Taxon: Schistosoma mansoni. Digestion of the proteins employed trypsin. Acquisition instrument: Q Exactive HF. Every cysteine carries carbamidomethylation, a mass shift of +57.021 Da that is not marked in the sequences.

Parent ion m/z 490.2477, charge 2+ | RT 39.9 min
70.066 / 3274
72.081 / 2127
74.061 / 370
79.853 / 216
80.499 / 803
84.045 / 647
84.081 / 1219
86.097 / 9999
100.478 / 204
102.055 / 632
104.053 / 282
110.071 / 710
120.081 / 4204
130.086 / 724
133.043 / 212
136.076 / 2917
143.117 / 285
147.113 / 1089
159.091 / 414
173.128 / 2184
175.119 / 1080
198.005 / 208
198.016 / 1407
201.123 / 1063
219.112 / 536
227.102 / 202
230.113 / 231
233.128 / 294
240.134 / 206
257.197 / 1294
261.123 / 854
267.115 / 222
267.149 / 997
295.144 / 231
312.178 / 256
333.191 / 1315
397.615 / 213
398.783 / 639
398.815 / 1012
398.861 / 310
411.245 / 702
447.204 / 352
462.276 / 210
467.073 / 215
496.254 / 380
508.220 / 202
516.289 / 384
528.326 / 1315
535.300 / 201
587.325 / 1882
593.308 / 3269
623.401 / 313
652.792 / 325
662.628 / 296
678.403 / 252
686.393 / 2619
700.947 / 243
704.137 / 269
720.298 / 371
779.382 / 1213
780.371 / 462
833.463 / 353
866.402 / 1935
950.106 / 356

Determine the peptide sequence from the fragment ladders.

The precursor m/z of 490.2477 at charge 2+ translates to a neutral mass of 978.481 Da.

The y ions, taken from the C-terminus, build up from water plus a proton (19.018):
y1 147.113: +128.095 = K
y2 333.191: +186.078 = W
y3 496.254: +163.063 = Y
y4 593.308: +97.054 = P
y(n) 866.402: +273.094 = tentatively S + W, order unknown
MH+ exceeds the last y ion by 113.09, corresponding to L/I

From these steps alone: L<273.094>PYWK. Each L may be isoleucine.

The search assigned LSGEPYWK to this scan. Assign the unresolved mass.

273.094 = SGE (calculated 273.096)
The whole peptide comes to 978.481 Da, against 978.481 measured.

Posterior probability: 99%
Assignments: y1 +K 147.113; y2 +W 333.191; y3 +Y 496.254; y4 +P 593.308; y7 +SGE 866.402; b2 +LS 201.123; y1-17 130.086; b3-18 240.134; a2 173.128; int(EP) 227.102; int(PY-28) 233.128; int(PY) 261.123; int(PYW) 447.204; Imm-P 70.066; Imm-E-18 84.045; Imm-K-17 84.081; Imm-L/I 86.097; Imm-E 102.055; Imm-Y 136.076; Imm-W 159.091
Probable co-eluting peptide: FFVAQNVR [z=2] - y1 175.119; b2 295.144; y4 516.289; y5 587.325; y6 686.393; y7 833.463